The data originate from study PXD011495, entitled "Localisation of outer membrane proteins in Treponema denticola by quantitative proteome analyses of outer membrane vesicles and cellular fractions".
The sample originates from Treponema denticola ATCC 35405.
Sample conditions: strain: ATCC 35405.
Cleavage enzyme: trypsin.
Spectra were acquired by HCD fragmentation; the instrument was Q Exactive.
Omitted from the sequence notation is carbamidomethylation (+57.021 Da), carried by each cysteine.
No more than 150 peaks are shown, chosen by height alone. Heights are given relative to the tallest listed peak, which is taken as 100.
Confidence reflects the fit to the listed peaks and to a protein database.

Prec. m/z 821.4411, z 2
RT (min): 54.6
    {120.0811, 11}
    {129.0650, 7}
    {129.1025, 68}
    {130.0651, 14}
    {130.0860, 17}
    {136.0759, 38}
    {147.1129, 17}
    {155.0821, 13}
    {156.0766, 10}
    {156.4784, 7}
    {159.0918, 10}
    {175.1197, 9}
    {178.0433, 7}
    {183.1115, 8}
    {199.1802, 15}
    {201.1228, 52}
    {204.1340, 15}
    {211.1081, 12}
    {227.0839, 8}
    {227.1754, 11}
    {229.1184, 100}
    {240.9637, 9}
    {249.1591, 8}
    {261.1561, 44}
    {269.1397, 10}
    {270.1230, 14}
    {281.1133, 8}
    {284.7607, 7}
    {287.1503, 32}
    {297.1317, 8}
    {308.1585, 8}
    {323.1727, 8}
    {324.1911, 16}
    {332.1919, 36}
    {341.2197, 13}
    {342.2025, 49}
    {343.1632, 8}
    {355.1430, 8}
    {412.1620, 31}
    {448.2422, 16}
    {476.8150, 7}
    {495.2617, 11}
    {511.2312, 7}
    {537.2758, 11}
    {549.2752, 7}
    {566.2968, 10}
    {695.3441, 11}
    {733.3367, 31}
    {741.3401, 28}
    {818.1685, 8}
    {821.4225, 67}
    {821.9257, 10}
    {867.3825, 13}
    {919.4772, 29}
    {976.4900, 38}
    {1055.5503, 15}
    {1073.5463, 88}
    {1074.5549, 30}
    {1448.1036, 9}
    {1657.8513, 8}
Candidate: EVLLNPGPATTTDSVK - 0.90
Mods: none
Precursor mass error: +3.4 ppm
Share of listed intensity explained: 51%
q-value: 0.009
Fragment annotation: 147.1129 [y1 +K], 448.2422 [y4 +DSV], 919.4772 [y9], 976.4900 [y10 +G], 1073.5463 [y11 +P], 537.2758 [y11++], 229.1184 [b2 +EV], 342.2025 [b3 +L], 129.1025 [y1-H2O], 130.0860 [y1-NH3], 1055.5503 [y11-H2O], 211.1081 [b2-H2O], 324.1911 [b3-H2O], 201.1228 [a2], 155.0821 [internal PG], 199.1802 [internal LL-CO], 227.1754 [internal LL], 323.1727 [internal PGPA], 341.2197 [internal LLN], 1074.5549 [y11 M+1]
Probable co-eluting peptide: QWGGVM(ox)VGDEAYAGGK/2 at m/z 820.87, with 204.1340 [y2], 261.1561 [y3], 332.1919 [y4], 566.2968 [y6], 867.3825 [y9]